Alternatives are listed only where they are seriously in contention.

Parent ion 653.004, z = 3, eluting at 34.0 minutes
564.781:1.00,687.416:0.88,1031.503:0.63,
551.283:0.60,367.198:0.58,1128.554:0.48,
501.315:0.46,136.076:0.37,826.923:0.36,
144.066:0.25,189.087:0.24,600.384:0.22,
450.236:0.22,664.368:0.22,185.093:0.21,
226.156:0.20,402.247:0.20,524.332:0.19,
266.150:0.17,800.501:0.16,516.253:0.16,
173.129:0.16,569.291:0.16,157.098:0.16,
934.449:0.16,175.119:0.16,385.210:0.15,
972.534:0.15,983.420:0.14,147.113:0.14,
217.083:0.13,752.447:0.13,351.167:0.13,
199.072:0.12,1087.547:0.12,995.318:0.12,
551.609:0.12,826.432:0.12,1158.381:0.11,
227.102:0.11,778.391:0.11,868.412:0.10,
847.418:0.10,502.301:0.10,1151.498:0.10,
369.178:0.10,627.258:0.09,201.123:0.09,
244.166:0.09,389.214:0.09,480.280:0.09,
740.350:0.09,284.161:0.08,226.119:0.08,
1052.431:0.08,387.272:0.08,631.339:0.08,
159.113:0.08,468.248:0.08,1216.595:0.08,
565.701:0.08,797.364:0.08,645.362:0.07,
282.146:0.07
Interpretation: [+26.0157]-SAPSVTLFPPSSEELGANK (prob. 0.85)
Theoretical neutral mass: 1955.9840 Da; Bonds covered: 13 of 18; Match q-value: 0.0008; Precursor neutral mass: 1955.990 Da; Residues the ladder does not order: S1-A2, L7-F8, S12-E13, G16-N18
Peaks accounted for:
147.113 → y1
157.098 → a2
185.093 → b2
266.150 → internal-PSV-H2O
282.146 → b3
284.161 → internal-PSV
351.167 → b4-H2O
369.178 → b4
385.210 → internal-PSVT
389.214 → y4
450.236 → b5-H2O
468.248 → b5
502.301 → y5
516.253 → y10++
551.283 → b6-H2O
564.781 → y11++
569.291 → b6
631.339 → y6
645.362 → internal-PSVTLF
664.368 → b7-H2O
847.418 → y8
934.449 → y9
1031.503 → y10
1128.554 → y11

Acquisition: Taxonomy: Ursus arctos arctos. Proteolytic enzyme: trypsin. Acquisition details: instrument Q Exactive HF, fragmentation HCD.